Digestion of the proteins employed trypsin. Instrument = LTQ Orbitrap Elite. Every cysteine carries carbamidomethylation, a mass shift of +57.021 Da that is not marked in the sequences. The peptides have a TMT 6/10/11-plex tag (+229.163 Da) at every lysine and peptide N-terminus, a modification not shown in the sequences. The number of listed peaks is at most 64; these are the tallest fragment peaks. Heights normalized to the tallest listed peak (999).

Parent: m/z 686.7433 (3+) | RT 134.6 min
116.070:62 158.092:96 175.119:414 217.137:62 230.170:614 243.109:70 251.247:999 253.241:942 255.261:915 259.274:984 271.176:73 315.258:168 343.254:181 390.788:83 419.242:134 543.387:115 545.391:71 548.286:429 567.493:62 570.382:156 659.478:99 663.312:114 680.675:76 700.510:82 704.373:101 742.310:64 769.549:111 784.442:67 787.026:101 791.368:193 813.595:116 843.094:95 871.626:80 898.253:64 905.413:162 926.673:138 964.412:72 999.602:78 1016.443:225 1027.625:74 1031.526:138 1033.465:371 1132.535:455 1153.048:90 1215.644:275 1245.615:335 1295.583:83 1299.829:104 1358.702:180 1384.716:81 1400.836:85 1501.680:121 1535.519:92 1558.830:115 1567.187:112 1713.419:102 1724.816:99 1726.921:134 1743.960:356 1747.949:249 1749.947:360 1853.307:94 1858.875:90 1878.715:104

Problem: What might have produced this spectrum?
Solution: IKLLVQNQDEMLR (prob. 99%)

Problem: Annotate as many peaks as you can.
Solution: 158.092 = y1-NH3+, 175.119 = y1+, 230.170 = tag ion, 271.176 = y2-NH3+, 315.258 = a1+, 343.254 = b1+, 419.242 = y3+, 548.286 = y4+, 663.312 = y5+, 700.510 = b2+, 791.368 = y6+, 813.595 = b3+, 905.413 = y7+, 926.673 = b4+, 1016.443 = y8-NH3+, 1033.465 = y8+, 1132.535 = y9+, 1245.615 = y10+, 1358.702 = y11+

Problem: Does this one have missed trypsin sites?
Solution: Uncut after K2; total 1.

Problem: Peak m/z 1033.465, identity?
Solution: The m/z 1033.465 peak is y8+, meaning the last 8 residues (QNQDEMLR), charge 1+.